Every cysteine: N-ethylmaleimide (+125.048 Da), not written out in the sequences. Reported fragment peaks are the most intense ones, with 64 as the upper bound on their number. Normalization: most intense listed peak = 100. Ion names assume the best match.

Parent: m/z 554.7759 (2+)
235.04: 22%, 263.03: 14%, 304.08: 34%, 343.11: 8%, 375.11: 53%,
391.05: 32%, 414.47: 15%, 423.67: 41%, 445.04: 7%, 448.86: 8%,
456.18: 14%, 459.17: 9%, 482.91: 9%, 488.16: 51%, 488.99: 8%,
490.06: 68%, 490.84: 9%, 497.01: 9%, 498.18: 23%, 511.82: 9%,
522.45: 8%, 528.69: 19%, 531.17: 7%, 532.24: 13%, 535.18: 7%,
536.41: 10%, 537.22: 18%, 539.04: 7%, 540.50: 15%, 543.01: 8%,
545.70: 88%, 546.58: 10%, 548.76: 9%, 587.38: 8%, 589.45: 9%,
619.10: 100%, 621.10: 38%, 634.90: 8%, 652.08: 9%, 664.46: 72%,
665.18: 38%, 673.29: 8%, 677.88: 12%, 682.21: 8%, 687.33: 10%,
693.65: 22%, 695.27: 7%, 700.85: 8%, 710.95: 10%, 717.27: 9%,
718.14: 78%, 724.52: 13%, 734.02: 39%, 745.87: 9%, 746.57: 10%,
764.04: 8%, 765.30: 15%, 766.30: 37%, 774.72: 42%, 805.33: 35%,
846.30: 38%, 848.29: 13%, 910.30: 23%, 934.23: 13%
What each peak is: 304.08 is y2 +ER | 375.11 is y3 +A | 488.16 is y4 +L | 619.10 is y5 +M | 718.14 is y6 +V | 846.30 is y7 +Q | 423.67 is y7²⁺ | 263.03 is b2 +DF | 391.05 is b3 +Q | 490.06 is b4 +V | 621.10 is b5 +M | 734.02 is b6 +L | 805.33 is b7 +A | 934.23 is b8 +E | 717.27 is b6-NH3 | 235.04 is a2 | 545.70 is parent-H2O²⁺ | 488.99 is y4 iso1
Putative peptide: DFQVMLAER (prob. 0.99)
PTMs: none; Calculated monoisotopic mass: 1107.5383 Da; Matched intensity: 54%; Bond coverage: 7 of 8; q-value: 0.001; Order taken from the database: D1-F2

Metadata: Proteolysis: trypsin. MS/MS on Orbitrap Fusion Lumos, fragmentation by CID. MS2 resolution: low (0.5 m/z tolerance).